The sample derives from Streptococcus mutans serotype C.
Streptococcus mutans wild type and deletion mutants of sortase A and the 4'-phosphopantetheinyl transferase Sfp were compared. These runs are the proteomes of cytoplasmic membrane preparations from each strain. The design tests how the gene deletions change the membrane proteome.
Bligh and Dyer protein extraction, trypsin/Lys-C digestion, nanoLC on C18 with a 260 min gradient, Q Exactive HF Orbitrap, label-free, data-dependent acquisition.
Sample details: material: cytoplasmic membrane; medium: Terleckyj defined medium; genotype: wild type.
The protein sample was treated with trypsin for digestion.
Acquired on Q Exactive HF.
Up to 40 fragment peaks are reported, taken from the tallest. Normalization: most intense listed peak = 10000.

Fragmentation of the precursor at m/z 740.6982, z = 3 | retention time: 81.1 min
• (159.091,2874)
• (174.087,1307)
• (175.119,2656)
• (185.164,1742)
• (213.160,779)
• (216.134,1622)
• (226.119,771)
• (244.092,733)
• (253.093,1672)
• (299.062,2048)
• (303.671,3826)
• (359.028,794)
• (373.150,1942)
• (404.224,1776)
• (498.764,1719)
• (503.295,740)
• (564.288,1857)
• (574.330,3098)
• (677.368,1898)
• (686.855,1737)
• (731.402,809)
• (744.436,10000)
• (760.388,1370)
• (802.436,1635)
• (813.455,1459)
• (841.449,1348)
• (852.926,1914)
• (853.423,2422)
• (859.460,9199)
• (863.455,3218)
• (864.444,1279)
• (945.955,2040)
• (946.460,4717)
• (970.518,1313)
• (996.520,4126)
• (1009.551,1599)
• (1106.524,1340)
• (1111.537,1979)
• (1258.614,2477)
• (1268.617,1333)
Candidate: NSKGEWFLFDHN[+0.9840]GIAVTGAR (almost certain)
Mods: deamidation on N12; Formula: C100H146N28O30; Calculated monoisotopic mass: 2219.0760 Da; Mass error: -1.4 ppm; Bond coverage: 11 of 19; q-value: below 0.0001; Observed mass: 2219.073 Da; Stretches of unproven order: N1-K3, G4-E5, W6-L8, G13-I14, T17-A19
Labelled peaks:
175.119 y1
404.224 y4
503.295 y5
574.330 y6
744.436 y8
859.460 y9
996.520 y10
498.764 y10(2+)
1111.537 y11
1258.614 y12
852.926 y15(2+)
945.955 y17(2+)
841.449 y9-H2O
174.087 a2
216.134 internal SK
253.093 internal DH
373.150 internal GEW
159.091 immonium W
853.423 y15(2+)+i